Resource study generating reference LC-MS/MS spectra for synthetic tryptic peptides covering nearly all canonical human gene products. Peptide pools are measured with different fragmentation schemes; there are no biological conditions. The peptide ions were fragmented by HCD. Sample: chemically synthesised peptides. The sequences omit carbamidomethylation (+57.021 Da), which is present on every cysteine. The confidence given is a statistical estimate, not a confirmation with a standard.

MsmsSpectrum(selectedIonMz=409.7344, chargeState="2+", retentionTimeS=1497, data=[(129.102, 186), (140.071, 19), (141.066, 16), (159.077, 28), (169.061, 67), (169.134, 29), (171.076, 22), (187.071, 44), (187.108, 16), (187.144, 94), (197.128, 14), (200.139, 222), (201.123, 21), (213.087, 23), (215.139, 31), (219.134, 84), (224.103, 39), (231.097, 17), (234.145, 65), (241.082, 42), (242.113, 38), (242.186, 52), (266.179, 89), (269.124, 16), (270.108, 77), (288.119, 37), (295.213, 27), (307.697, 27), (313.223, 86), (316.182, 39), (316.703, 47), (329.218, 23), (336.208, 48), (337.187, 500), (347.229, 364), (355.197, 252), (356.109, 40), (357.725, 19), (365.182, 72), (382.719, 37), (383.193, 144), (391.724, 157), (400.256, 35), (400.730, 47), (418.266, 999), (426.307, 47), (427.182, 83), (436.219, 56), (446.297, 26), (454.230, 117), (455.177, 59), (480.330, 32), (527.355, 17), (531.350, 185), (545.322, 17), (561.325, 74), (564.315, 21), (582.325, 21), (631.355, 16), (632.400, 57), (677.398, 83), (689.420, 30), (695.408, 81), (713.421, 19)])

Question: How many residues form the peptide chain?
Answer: Peptide length = 8 residues.

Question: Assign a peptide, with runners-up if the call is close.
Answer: EGTIAKLS (prob. 99%)

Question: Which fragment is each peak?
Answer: y2 +LS (219.13), y3 +K (347.23), y4 +A (418.27), y5 +I (531.35), y5^2+ (266.18), y6 +T (632.40), y6^2+ (316.70), y7 +G (689.42), b2 +EG (187.07), b3 +T (288.12), b7 (713.42), y2-H2O (201.12), y3-H2O (329.22), y4-H2O (400.26), y6-H2O^2+ (307.70), y7-H2O^2+ (336.21), b2-H2O (169.06), b3-H2O (270.11), b4-H2O (383.19), b5-H2O (454.23), b6-H2O (582.33), b7-H2O (695.41), a2 (159.08), precursor-H2O^2+ (400.73), int. TI-CO (187.14), int. TI-H2O (197.13), int. AK (200.14), int. TI (215.14), int. KL (242.19), int. IAK (313.22), int. IAKL (426.31)

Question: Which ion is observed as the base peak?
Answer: Identity of m/z 418.266: y4 - the last 4 residues (AKLS), charge 1+.

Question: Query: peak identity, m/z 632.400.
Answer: m/z 632.400 is identified as y6, representing the last 6 residues (TIAKLS), charge 1+.

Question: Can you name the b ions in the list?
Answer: b2, b3 and b7.